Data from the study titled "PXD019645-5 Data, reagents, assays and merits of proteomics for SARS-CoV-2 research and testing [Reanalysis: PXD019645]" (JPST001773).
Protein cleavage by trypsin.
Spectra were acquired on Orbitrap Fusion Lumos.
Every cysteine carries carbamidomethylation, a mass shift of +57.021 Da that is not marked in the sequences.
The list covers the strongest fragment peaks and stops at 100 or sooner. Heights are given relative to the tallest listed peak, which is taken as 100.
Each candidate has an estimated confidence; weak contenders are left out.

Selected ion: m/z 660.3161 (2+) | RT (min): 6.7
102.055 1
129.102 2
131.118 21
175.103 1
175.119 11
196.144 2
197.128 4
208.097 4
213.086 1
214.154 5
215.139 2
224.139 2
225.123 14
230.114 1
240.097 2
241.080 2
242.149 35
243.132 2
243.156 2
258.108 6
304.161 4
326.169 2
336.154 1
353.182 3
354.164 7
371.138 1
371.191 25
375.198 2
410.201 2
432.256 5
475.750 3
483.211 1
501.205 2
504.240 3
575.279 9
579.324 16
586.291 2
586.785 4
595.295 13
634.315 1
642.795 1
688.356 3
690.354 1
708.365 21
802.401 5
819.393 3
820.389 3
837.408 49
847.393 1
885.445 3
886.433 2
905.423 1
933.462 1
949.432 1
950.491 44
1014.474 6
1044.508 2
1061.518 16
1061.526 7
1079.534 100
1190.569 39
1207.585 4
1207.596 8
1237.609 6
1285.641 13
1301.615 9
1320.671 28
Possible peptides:
- QLEM[Oxidation]NLAEAER: 0.99
Elemental formula: C53H90N16O21S
Measured neutral mass: 1318.618 Da
Peak assignments:
175.119	y1
304.161	y2
375.198	y3
504.240	y4
575.279	y5
688.356	y6
802.401	y7
949.432	y8
242.149	b2
371.191	b3
885.445	y8-CH4SO
224.139	b2-H2O
225.123	b2-NH3
353.182	b3-H2O
354.164	b3-NH3
501.205	b4-NH3
214.154	a2
102.055	immonium E